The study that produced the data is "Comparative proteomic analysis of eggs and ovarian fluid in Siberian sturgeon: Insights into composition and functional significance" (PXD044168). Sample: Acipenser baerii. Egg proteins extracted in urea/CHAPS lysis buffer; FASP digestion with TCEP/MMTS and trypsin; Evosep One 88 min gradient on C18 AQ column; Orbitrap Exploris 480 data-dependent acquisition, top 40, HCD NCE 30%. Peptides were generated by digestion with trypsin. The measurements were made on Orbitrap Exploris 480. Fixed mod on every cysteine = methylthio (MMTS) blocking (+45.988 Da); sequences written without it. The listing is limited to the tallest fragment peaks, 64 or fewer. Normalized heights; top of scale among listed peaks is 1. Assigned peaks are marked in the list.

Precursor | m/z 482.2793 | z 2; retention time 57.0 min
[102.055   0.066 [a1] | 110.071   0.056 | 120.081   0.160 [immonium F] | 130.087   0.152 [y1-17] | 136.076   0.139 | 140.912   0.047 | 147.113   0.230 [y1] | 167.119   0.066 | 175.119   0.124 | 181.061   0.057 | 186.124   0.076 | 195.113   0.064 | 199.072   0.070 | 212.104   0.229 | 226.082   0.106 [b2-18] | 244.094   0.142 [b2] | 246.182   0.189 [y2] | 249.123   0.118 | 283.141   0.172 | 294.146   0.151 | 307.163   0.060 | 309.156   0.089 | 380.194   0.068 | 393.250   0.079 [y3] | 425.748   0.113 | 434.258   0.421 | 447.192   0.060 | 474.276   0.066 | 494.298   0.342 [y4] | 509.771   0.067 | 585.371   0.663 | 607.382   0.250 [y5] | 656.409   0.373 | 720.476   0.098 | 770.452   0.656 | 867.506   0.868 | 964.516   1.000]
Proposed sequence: ENLLTFVK (prob. 0.99)
Elemental formula: C45H74N10O13; Theoretical neutral mass: 962.5437 Da; Bond coverage: 6 of 7; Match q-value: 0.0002; Source protein: protein disulfide-isomerase (EOD39_11832, A0A444UMM9); Protein positions: 152-159; Observed mass: 962.544 Da